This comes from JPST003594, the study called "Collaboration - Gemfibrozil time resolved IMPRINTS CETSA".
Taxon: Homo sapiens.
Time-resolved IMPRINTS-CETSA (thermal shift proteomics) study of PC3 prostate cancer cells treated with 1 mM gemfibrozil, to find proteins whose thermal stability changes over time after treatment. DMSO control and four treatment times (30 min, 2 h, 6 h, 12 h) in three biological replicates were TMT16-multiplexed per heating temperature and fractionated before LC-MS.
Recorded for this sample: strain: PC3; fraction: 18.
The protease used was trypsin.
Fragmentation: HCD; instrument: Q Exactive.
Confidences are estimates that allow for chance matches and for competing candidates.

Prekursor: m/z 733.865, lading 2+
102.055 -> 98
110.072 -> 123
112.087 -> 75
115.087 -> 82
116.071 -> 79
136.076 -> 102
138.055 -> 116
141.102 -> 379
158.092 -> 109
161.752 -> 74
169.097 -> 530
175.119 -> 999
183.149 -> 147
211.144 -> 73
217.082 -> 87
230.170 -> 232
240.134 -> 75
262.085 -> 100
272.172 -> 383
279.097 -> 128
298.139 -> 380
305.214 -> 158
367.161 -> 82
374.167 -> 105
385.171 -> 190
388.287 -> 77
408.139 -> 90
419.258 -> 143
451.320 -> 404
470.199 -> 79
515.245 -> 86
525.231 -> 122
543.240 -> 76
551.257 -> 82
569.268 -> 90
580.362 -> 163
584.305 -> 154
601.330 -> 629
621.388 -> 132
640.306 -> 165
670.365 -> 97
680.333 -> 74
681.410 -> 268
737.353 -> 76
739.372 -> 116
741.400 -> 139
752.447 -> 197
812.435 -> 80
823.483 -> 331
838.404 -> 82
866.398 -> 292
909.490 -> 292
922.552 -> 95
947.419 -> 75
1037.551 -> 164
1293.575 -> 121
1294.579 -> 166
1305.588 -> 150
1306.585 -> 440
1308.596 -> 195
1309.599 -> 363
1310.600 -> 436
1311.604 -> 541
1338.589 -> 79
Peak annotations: 102.055: immonium E | 112.087: immonium R-NH3 | 158.092: y1-NH3 | 175.119: y1 | 305.214: cleaved tag | 374.167: y3-NH3 | 419.258: b1 | 584.305: y5-NH3 | 601.330: y5 | 680.333: b3 | 737.353: b4 | 838.404: a5 | 866.398: b5 | 947.419: y8
Candidate: (tmtpro)-NTC(cam)GEPITDR (prob. 99%)
PTMs: a TMTpro tag on the N-terminus and carbamidomethylation on C3; Formula: C53[13C]7H100N16[15N]2O22S; Monoisotopic mass: 1465.7156 Da; Share of listed intensity explained: 25%; Cleavages seen: 6 of 9; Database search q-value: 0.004; Source protein: Zyxin (ZYX, Q15942); Residues: 445-454; Observed mass: 1465.715 Da; Termini: one end was not made by the enzyme